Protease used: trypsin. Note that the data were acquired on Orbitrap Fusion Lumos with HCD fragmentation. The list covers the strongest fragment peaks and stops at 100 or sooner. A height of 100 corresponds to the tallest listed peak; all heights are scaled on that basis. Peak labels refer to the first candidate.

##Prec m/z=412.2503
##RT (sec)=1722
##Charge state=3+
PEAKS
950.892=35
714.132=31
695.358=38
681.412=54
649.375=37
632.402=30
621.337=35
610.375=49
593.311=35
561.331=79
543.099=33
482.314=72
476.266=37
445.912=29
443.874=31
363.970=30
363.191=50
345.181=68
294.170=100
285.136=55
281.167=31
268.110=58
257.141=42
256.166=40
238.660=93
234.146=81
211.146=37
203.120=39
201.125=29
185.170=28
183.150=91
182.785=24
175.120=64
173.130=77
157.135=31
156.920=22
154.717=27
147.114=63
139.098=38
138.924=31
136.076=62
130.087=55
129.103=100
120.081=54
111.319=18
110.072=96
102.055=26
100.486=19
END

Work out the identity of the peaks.
b2 = 294.170; y1-H2O = 129.103; imm H = 110.072; y2 = 234.146; b5 = 561.331; y3-H2O = 345.181; y1 = 147.114; y1-NH3 = 130.087; y3 = 363.191; internal GVV = 256.166; b5++ = 281.167; imm E = 102.055

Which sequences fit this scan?
RHPLGVVIESK
Conf.: 99%

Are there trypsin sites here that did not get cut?
Count: 1. Location: after R1.

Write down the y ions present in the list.
y1, y2 and y3.

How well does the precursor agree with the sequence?
Calc. m/z 412.2471, error +7.9 ppm.